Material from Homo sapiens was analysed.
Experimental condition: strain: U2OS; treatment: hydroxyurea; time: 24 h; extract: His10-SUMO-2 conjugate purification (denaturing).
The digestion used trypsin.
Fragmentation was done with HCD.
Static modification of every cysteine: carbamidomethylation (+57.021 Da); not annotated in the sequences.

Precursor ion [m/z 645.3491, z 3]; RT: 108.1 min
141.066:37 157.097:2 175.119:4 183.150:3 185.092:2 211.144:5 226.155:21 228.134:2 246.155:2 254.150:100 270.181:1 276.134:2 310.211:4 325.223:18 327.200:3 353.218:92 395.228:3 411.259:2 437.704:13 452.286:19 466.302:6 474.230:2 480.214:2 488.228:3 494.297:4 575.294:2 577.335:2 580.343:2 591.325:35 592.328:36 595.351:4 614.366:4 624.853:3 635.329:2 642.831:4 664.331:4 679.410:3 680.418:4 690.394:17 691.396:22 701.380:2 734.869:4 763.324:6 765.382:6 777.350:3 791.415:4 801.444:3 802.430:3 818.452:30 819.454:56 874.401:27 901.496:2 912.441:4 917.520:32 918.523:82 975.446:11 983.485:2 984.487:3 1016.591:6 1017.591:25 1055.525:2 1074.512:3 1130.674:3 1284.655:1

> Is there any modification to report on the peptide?
Reportable modification: yes; carbamylation on the N-terminus.

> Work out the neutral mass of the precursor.
1933.025 Da, the result of (m/z minus 1.00728) times 3.

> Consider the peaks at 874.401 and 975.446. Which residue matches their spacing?
The gap equals 101.045 and corresponds to threonine (T), which has a residue mass of 101.048.

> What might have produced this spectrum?
(+43.01)-PLVLPSPLVTPGSNSQER - confident, 99%

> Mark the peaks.
175.119 [y1 +R] | 777.350 [y7] | 874.401 [y8 +P] | 437.704 [y8++] | 975.446 [y9 +T] | 488.228 [y9++] | 1074.512 [y10 +V] | 1284.655 [y12 +PL] | 642.831 [y12++] | 734.869 [y14++ +PS] | 791.415 [y15++ +L] | 141.066 [b1 +(+43.01)-P] | 254.150 [b2 +L] | 353.218 [b3 +V] | 466.302 [b4 +L] | 226.155 [a2] | 325.223 [a3] | 157.097 [PS-CO internal] | 183.150 [LP-CO internal] | 185.092 [PS internal] | 211.144 [LP internal] | 310.211 [VLP internal] | 395.228 [LPSP internal] | 411.259 [PLVT internal] | 494.297 [PSPLV internal]

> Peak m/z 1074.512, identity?
You are looking at y10 at m/z 1074.512, which corresponds to the last 10 residues (VTPGSNSQER), charge 1+.